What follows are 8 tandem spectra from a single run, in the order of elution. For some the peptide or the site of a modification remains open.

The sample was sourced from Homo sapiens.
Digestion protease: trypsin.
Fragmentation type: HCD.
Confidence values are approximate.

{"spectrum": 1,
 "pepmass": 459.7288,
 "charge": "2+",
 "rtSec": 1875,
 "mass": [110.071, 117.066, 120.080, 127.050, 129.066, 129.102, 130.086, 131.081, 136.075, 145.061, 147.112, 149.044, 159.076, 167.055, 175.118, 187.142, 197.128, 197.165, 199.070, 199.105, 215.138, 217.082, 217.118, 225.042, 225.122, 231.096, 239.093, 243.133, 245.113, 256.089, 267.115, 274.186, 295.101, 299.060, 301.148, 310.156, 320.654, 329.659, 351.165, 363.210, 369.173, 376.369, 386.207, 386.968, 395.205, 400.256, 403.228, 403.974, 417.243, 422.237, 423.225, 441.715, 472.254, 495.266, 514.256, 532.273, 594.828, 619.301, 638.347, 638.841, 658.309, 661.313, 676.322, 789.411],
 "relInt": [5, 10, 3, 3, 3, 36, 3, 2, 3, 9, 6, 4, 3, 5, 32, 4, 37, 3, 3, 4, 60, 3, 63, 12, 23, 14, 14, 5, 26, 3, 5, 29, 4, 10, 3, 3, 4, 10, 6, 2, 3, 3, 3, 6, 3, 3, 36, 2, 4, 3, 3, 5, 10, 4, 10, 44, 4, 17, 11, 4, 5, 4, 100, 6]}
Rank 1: ELGSEEVR
Probability: 99%
PTMs: none; Order not fixed by the main ion series: none
Peak identities: 117.066 -> int GS-CO, 127.050 -> int GS-H2O, 145.061 -> int GS, 175.118 -> y1, 199.070 -> int SE-H2O, 215.138 -> a2, 217.082 -> int SE, 225.122 -> b2-H2O, 243.133 -> b2, 274.186 -> y2, 301.148 -> y5-H2O²⁺, 310.156 -> y5²⁺, 329.659 -> y6-H2O²⁺, 369.173 -> b4-H2O, 395.205 -> y7²⁺, 403.228 -> y3, 514.256 -> y4-H2O, 532.273 -> y4, 619.301 -> y5, 658.309 -> y6-H2O, 676.322 -> y6, 789.411 -> y7

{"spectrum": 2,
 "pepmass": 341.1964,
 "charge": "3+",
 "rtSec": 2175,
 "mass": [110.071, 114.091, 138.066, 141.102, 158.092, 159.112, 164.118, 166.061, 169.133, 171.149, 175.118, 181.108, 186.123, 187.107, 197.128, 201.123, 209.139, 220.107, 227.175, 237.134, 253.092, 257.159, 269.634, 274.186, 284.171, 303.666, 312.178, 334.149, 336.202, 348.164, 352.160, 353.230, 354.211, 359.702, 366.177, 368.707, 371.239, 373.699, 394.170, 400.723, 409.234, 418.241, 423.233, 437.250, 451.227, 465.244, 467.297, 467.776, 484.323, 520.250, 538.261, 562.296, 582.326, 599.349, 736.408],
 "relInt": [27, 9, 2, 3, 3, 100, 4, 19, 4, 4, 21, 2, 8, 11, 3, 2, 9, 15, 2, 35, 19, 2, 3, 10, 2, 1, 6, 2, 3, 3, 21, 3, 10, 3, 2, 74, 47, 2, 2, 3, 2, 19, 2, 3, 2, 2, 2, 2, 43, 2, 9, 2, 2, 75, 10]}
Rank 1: SVVHDLPVR
Probability: 99%
PTMs: none; Order not fixed by the main ion series: none
Peak identities: 110.071 -> H immonium, 158.092 -> y1-NH3, 159.112 -> a2, 169.133 -> int PV-CO, 175.118 -> y1, 186.123 -> y3²⁺, 187.107 -> b2, 197.128 -> int PV, 209.139 -> int VH-CO, 237.134 -> int VH, 253.092 -> int HD, 257.159 -> y2-NH3, 269.634 -> b5²⁺, 274.186 -> y2, 336.202 -> int VVH, 352.160 -> int VHD, 353.230 -> y3-H2O, 354.211 -> y3-NH3, 359.702 -> y6-H2O²⁺, 366.177 -> int HDL, 368.707 -> y6²⁺, 371.239 -> y3, 409.234 -> y7-H2O²⁺, 418.241 -> y7²⁺, 423.233 -> b4, 451.227 -> int VVHD, 465.244 -> int VHDL, 467.297 -> y4-NH3, 467.776 -> y8²⁺, 484.323 -> y4, 520.250 -> b5-H2O, 538.261 -> b5, 582.326 -> y5-NH3, 599.349 -> y5, 736.408 -> y6

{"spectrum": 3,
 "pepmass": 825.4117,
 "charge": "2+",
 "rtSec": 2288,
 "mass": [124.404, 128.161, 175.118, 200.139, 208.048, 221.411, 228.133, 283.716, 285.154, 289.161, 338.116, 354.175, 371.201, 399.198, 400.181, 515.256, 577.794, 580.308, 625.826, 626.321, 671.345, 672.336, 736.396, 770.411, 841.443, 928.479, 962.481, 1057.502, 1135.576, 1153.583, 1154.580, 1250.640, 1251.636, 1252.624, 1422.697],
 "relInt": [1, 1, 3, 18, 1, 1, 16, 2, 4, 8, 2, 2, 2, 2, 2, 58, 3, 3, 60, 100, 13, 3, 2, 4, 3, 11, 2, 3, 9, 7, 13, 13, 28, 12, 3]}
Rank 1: NLGNPPQ(+0.98)SAVGVPENR
Probability: 85%
Lower-ranked matches: NLGN(+0.98)PPQSAVGVPENR - 10%
These differ only in where the modification sits.
PTMs: deamidation on Q7; Order not fixed by the main ion series: N1-L2, P6-Q7, G11-V12, P13-E14
Peak identities (top candidate): 175.118 -> y1, 200.139 -> a2, 228.133 -> b2, 285.154 -> b3, 289.161 -> y2, 371.201 -> a4, 399.198 -> b4, 515.256 -> y4, 577.794 -> y11²⁺, 626.321 -> y12²⁺, 671.345 -> y6, 770.411 -> y7, 841.443 -> y8, 928.479 -> y9, 1135.576 -> b12, 1154.580 -> y11, 1251.636 -> y12, 1422.697 -> y14

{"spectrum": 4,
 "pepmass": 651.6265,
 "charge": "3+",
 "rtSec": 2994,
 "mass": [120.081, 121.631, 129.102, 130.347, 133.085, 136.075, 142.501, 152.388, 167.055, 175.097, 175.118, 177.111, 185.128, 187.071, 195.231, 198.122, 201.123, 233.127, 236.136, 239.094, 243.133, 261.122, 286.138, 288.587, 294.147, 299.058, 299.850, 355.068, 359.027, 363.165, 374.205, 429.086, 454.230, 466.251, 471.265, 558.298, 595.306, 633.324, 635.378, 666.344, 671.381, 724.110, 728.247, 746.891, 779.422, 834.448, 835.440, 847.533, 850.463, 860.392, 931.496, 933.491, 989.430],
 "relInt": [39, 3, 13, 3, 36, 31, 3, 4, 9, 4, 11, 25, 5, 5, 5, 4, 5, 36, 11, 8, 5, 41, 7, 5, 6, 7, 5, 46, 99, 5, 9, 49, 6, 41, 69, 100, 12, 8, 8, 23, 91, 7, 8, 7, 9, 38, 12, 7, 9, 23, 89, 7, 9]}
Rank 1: DGLNDDDFEPYLSPQAR picked at isotope +1
Probability: 90%
PTMs: none; Order not fixed by the main ion series: D1-L3, N4-E9, P14-A16
Peak identities: 120.081 -> F immonium, 136.075 -> Y immonium, 175.118 -> y1, 201.123 -> int LS, 233.127 -> int PY-CO, 236.136 -> y4²⁺, 261.122 -> int PY, 286.138 -> b3, 374.205 -> int PYL, 466.251 -> y8²⁺, 471.265 -> y4, 558.298 -> y5, 595.306 -> y10-H2O²⁺, 671.381 -> y6, 834.448 -> y7, 931.496 -> y8

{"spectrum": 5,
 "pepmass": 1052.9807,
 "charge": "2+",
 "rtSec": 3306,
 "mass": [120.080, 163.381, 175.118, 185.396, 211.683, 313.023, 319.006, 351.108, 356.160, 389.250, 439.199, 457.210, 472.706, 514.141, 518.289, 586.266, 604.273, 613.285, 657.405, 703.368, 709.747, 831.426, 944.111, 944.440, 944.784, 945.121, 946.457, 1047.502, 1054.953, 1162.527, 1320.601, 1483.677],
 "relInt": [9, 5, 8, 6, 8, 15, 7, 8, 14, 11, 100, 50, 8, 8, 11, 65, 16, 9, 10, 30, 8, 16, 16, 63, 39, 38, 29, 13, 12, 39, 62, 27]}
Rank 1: QMLTFYSADTDQGQELTR picked at isotope +1
Probability: 75%
Lower-ranked matches: Q(+0.98)MLTFYSADTDQGQELTR - 15%
The 1 Da shift has two readings: isotope or deamidation.
Peak identities (top candidate): 120.080 -> F immonium, 175.118 -> y1, 356.160 -> b3-NH3, 389.250 -> y3, 457.210 -> b4-NH3, 518.289 -> y4, 604.273 -> b5-NH3, 703.368 -> y6, 831.426 -> y7, 946.457 -> y8, 1047.502 -> y9, 1162.527 -> y10, 1320.601 -> y12, 1483.677 -> y13

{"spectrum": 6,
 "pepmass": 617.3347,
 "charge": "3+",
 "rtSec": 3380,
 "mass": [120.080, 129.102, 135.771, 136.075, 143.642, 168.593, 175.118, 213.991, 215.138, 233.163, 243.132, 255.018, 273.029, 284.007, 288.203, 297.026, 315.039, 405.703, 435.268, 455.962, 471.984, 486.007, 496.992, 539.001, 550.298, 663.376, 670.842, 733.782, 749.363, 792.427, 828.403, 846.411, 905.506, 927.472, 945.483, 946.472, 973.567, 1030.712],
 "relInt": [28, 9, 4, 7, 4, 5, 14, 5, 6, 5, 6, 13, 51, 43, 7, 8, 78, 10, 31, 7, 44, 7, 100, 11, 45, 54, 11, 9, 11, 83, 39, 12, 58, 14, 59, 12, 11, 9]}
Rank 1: KLEVDSSSVIEIDFLR
Probability: 99%
PTMs: none; Order not fixed by the main ion series: K1-S8
Peak identities: 120.080 -> F immonium, 175.118 -> y1, 215.138 -> int LE-CO, 243.132 -> int LE, 288.203 -> y2, 435.268 -> y3, 550.298 -> y4, 663.376 -> y5, 792.427 -> y6, 828.403 -> b8-H2O, 846.411 -> b8, 905.506 -> y7, 927.472 -> b9-H2O, 945.483 -> b9

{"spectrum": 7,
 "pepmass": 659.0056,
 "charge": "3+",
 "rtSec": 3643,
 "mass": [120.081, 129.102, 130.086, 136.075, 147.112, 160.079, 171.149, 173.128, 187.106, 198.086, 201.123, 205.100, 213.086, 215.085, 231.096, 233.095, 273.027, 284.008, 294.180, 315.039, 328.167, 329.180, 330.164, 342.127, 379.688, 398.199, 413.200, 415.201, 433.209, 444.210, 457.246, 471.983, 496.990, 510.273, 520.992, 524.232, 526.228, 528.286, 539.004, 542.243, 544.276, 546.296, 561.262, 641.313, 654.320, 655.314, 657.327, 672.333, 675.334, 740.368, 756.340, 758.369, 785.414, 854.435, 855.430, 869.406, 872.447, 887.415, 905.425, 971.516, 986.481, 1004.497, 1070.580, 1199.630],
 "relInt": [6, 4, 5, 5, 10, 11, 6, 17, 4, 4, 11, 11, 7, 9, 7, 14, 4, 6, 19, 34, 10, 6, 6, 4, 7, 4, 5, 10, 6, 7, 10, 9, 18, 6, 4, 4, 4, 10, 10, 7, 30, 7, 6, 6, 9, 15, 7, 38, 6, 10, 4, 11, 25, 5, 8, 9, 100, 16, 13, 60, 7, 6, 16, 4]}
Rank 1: MTLSIETEVVSIQSYFK
Probability: 99%
PTMs: none; Order not fixed by the main ion series: M1-T2, L3-S4
Peak identities: 120.081 -> F immonium, 129.102 -> y1-H2O, 130.086 -> y1-NH3, 136.075 -> Y immonium, 147.112 -> y1, 173.128 -> int LS-CO, 187.106 -> int VS, 201.123 -> int LS, 205.100 -> a2, 213.086 -> int ET-H2O, 215.085 -> b2-H2O, 231.096 -> int ET, 233.095 -> b2, 294.180 -> y2, 328.167 -> b3-H2O, 329.180 -> int SIQ, 330.164 -> int SIE, 415.201 -> b4-H2O, 433.209 -> b4, 457.246 -> y3, 526.228 -> int QSYF, 528.286 -> b5-H2O, 544.276 -> y4, 546.296 -> b5, 654.320 -> y5-H2O, 655.314 -> y5-NH3, 657.327 -> b6-H2O, 672.333 -> y5, 675.334 -> b6, 758.369 -> b7-H2O, 785.414 -> y6, 854.435 -> y7-H2O, 855.430 -> y7-NH3, 872.447 -> y7, 887.415 -> b8-H2O, 905.425 -> b8, 971.516 -> y8, 986.481 -> b9-H2O, 1004.497 -> b9, 1070.580 -> y9, 1199.630 -> y10

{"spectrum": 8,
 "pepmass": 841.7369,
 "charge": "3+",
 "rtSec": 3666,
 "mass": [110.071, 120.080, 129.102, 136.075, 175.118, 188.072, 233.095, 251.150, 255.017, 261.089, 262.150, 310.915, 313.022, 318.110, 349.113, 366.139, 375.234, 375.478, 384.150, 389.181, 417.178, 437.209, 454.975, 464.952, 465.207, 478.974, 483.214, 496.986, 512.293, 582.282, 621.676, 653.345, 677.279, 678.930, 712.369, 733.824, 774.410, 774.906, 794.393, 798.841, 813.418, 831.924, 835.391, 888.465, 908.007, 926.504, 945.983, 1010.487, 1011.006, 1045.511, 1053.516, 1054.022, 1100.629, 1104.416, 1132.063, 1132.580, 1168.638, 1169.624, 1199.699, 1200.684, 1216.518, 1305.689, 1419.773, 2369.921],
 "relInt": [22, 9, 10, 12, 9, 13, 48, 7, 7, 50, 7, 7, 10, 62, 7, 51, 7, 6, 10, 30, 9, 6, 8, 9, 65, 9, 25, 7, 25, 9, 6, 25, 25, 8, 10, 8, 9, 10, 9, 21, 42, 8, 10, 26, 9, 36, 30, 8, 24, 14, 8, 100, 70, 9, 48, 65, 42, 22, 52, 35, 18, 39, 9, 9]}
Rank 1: MEGVSEDLDEIHLELTAEHLSR
Probability: 99%
PTMs: none; Order not fixed by the main ion series: M1-E2, S5-E6, E10-I11, L13-E14, A17-E18
Peak identities: 110.071 -> H immonium, 175.118 -> y1, 233.095 -> a2, 251.150 -> int IH, 261.089 -> b2, 262.150 -> y2, 318.110 -> b3, 375.234 -> y3, 389.181 -> a4, 417.178 -> b4, 512.293 -> y4, 653.345 -> y11²⁺, 712.369 -> y6, 774.410 -> y13²⁺, 774.906 -> y13²⁺ iso1, 813.418 -> y7, 831.924 -> y14²⁺, 888.465 -> y15²⁺, 926.504 -> y8, 945.983 -> y16²⁺, 1045.511 -> y18-NH3²⁺, 1054.022 -> y18²⁺, 1132.063 -> y20²⁺, 1168.638 -> y10, 1305.689 -> y11